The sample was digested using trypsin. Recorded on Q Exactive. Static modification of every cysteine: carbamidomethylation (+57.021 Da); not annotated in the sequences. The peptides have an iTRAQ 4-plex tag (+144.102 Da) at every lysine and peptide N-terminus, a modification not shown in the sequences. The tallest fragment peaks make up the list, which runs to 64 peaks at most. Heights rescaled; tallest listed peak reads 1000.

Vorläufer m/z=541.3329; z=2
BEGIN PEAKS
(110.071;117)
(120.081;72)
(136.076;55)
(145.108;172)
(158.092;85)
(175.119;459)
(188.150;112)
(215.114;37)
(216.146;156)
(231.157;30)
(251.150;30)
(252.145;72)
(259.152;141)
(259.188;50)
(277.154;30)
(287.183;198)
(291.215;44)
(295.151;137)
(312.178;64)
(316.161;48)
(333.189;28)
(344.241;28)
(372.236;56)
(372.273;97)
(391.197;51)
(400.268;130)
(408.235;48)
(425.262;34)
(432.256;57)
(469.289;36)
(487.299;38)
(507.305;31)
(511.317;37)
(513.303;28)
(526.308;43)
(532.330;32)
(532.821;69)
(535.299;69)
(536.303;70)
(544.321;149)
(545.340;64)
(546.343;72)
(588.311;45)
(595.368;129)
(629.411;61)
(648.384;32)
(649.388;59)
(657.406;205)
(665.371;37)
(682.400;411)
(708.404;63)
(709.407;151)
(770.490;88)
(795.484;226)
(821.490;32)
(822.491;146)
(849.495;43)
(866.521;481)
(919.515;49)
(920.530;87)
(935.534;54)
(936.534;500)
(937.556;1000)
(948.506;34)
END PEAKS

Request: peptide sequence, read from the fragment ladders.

Since the precursor at m/z 541.3329 has charge 2+, its neutral mass is 1080.651 Da.

y ladder (C-terminus first), start = water + proton (19.018):
y1 175.119: +156.101 = R
y2 312.178: +137.059 = H
y3 425.262: +113.084 = L/I
y5 595.368: +170.106 = possibly A + V, or G + L/I (order not shown)
y6 682.400: +87.032 = S
y7 795.484: +113.084 = L/I
y8 866.521: +71.037 = A
The last y ion falls 215.14 short of MH+, which corresponds to A with the terminal +144.10

b ladder, starting at 1.007 for a proton, read from the N-terminus:
b1 216.146: +215.139 = A with the terminal +144.10
b2 287.183: +71.037 = A
b3 400.268: +113.085 = L/I
b4 487.299: +87.031 = S
b5 544.321: +57.022 = G
b6 657.406: +113.085 = L/I
b7 770.490: +113.084 = L/I
Beyond the last b ion, up to the whole peptide (MH+, less water): 293.16 = possibly H + R (order not shown)

This spectrum was matched to AALSGLLHR, which has a computed mass of 1080.653 Da. These steps cannot tell L from I.

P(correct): 0.99
Annotation: 110.071 -> Imm-H, 145.108 -> whole tag, 158.092 -> y1-NH3, 175.119 -> y1, 188.150 -> a1, 216.146 -> b1, 251.150 -> LH internal, 259.188 -> a2, 287.183 -> b2, 295.151 -> y2-NH3, 312.178 -> y2, 333.189 -> y6-NH3 2+, 372.273 -> a3, 400.268 -> b3, 408.235 -> y3-NH3, 425.262 -> y3, 469.289 -> b4-H2O, 487.299 -> b4, 526.308 -> b5-H2O, 532.330 -> prec-H2O 2+, 532.821 -> prec-NH3 2+, 544.321 -> b5, 595.368 -> y5, 629.411 -> a6, 657.406 -> b6, 665.371 -> y6-NH3, 682.400 -> y6, 770.490 -> b7, 795.484 -> y7, 849.495 -> y8-NH3, 866.521 -> y8